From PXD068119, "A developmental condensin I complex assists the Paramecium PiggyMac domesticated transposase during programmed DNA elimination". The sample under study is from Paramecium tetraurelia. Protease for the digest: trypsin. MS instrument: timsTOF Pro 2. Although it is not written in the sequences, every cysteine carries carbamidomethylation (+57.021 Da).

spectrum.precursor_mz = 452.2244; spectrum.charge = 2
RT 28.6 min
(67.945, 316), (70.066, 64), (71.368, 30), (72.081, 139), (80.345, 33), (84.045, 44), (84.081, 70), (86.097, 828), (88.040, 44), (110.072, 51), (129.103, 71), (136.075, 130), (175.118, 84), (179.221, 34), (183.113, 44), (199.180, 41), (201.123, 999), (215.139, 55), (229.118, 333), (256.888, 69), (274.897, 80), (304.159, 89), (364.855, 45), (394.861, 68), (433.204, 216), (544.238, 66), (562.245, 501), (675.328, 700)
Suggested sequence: DLIEEER
Est. probability: 0.99
Formula: C37H62N10O16
Monoisotopic mass: 902.4345 Da
Precursor mass error: -0.3 ppm
Matched intensity: 74%
Bonds covered: 5 of 6
Observed mass: 902.434 Da
Order taken from the database: D1-L2
What each peak is: {"84.045": "E-H2O immonium", "86.097": "L/I immonium", "88.040": "a1", "175.118": "y1", "201.123": "a2", "229.118": "b2", "304.159": "y2", "433.204": "y3", "544.238": "y4-H2O", "562.245": "y4", "675.328": "y5"}